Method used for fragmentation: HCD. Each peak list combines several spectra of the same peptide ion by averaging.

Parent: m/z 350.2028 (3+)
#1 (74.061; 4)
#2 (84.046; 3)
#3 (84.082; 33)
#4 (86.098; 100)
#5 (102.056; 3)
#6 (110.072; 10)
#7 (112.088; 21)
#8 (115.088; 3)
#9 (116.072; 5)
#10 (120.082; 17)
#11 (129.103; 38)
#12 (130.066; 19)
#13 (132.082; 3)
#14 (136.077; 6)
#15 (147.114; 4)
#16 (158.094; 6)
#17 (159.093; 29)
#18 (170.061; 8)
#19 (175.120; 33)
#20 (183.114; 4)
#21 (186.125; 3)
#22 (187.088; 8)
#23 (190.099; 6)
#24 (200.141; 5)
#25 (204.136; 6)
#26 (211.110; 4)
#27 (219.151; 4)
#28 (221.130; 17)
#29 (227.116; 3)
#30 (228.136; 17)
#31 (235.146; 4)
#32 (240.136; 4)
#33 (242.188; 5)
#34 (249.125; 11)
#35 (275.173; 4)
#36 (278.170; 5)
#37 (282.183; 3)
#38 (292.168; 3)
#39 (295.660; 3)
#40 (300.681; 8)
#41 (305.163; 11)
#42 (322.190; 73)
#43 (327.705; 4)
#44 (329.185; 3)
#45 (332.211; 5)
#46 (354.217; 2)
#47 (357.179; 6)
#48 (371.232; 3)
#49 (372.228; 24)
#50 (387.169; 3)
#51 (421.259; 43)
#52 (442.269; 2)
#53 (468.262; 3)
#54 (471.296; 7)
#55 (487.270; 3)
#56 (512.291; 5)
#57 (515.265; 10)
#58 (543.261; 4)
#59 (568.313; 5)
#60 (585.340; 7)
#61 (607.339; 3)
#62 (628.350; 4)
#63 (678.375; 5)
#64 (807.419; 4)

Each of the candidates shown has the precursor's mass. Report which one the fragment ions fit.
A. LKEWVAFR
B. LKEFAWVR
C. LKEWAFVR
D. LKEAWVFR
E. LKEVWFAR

The answer is D. The b and y ions that match come to 8 for A, 7 for B, 9 for C, 11 for D and 7 for E.

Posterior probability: 99%
Peak assignments:
ion	m/z
imm. E-H2O	84.05
imm. K-NH3	84.08
imm. L/I	86.10
imm. E	102.06
imm. R-NH3	112.09
imm. F	120.08
y(1)-NH3	158.09
imm. W	159.09
y(1)	175.12
b(2)	242.19
y(4)-NH3 2+	295.66
y(2)-NH3	305.16
y(2)	322.19
int. KEA	329.19
b(3)	371.23
int. EAW	387.17
y(3)	421.26
b(4)	442.27
y(7) 2+	468.26
int. KEAW	515.27
y(4)	607.34
b(5)	628.35
y(5)	678.38
y(6)	807.42